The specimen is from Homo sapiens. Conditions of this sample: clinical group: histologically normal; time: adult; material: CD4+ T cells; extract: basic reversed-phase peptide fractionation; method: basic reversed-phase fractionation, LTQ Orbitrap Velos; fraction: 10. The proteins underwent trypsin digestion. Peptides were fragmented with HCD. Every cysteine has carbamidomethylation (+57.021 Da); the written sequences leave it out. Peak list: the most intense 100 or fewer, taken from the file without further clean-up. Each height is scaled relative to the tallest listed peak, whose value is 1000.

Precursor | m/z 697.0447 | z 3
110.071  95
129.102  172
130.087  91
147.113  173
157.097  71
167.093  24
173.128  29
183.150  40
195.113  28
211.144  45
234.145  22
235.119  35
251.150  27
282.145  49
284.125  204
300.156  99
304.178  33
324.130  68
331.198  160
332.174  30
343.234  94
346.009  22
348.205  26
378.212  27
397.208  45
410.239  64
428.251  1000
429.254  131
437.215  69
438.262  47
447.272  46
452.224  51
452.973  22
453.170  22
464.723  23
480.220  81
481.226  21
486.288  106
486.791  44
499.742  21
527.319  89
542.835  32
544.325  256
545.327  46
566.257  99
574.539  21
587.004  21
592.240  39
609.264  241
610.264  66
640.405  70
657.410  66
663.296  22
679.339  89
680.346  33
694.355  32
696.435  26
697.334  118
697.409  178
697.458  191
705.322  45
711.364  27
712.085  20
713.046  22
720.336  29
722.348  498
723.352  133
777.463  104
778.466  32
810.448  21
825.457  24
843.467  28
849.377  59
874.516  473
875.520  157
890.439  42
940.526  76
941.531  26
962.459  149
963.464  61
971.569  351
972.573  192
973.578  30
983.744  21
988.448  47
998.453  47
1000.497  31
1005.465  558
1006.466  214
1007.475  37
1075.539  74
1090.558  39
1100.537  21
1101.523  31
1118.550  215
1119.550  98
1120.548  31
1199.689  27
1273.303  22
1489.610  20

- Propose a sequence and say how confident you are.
  [+43.0058]-LEGHELPADLPPHLVPPSK
Estimated probability: 99%
Runners-up: none

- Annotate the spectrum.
  110.071 -> Imm-H | 129.102 -> a1 | 130.087 -> y1-NH3 | 147.113 -> y1 | 157.097 -> b1 | 183.150 -> int LP-CO | 195.113 -> int PP | 211.144 -> int LP | 234.145 -> y2 | 235.119 -> int PH | 251.150 -> int HL | 282.145 -> int PPS | 284.125 -> int PAD | 300.156 -> int ADL | 324.130 -> int EGH | 331.198 -> y3 | 332.174 -> int PPH | 348.205 -> int PHL | 397.208 -> int LPAD | 410.239 -> y4-H2O | 428.251 -> y4 | 429.254 -> y4 isotope | 437.215 -> int GHEL | 447.272 -> int PHLV | 452.224 -> a4 | 480.220 -> b4 | 481.226 -> b4 isotope | 486.288 -> y9++ | 486.791 -> y9++ isotope | 527.319 -> y5 | 542.835 -> y10++ | 544.325 -> int PPHLV | 545.327 -> int PPHLV isotope | 609.264 -> b5 | 610.264 -> b5 isotope | 640.405 -> y6 | 694.355 -> a6 | 722.348 -> b6 | 723.352 -> b6 isotope | 777.463 -> y7 | 778.466 -> y7 isotope | 874.516 -> y8 | 875.520 -> y8 isotope | 890.439 -> b8 | 971.569 -> y9 | 972.573 -> y9 isotope | 973.578 -> y9 2nd isotope | 1005.465 -> b9 | 1006.466 -> b9 isotope | 1007.475 -> b9 2nd isotope | 1090.558 -> a10 | 1100.537 -> b10-H2O | 1118.550 -> b10 | 1119.550 -> b10 isotope | 1120.548 -> b10 2nd isotope | 1199.689 -> y11

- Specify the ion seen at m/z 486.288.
  For m/z 486.288, the assignment is y9++: the last 9 residues (PPHLVPPSK), charge 2+.

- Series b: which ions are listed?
  b1, b4, b5, b6, b8, b9 and b10.